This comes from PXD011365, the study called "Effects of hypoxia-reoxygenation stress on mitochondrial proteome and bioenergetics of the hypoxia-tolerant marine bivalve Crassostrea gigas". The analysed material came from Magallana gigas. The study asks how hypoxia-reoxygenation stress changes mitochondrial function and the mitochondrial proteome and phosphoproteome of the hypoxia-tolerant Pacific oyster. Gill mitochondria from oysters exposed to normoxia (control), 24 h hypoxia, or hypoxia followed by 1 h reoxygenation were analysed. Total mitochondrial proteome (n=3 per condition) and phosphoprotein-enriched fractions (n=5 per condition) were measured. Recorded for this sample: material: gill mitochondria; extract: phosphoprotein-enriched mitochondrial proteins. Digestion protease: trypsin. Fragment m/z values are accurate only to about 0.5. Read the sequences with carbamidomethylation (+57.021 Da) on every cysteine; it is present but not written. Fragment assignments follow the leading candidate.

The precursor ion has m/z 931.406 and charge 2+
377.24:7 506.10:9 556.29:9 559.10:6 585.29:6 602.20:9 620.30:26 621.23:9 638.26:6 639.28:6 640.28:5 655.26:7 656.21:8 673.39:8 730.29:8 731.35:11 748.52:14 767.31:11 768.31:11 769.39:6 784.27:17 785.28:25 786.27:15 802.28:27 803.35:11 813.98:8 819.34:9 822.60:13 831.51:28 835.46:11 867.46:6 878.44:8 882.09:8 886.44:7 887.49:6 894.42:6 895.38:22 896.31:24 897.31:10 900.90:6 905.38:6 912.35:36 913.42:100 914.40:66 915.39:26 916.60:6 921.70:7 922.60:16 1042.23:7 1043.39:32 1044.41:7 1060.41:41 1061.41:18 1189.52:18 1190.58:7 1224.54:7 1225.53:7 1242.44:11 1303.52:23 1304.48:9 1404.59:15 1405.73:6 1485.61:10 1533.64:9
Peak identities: 377.24: y3, 506.10: y4, 620.30: y5, 748.52: y6, 835.46: y7, 1060.41: y9, 1189.52: y10, 1303.52: y11, 1404.59: y12, 1533.64: y13, 767.31: y13^2, 831.51: y14^2, 559.10: b5, 673.39: b6, 802.28: b7, 1242.44: b11, 1485.61: b13, 602.20: y5-H2O, 730.29: y6-H2O, 731.35: y6-NH3, 1043.39: y9-NH3, 655.26: b6-H2O, 656.21: b6-NH3, 784.27: b7-H2O, 785.28: b7-NH3, 912.35: b8-H2O, 913.42: b8-NH3, 1224.54: b11-H2O, 922.60: parent-H2O^2, 621.23: y5 13C, 786.27: b7-NH3 13C, 803.35: b7 13C, 914.40: b8-NH3 13C, 1044.41: y9-NH3 13C, 1061.41: y9 13C, 1190.58: y10 13C, 1304.48: y11 13C, 1405.73: y12 13C
Suggested sequence: AEQETNEQPSQNETEK (prob. 0.99)
Modified residues: none | Formula: C73H116N22O35 | Calculated monoisotopic mass: 1860.7973 Da | Observed mass: 1860.797 Da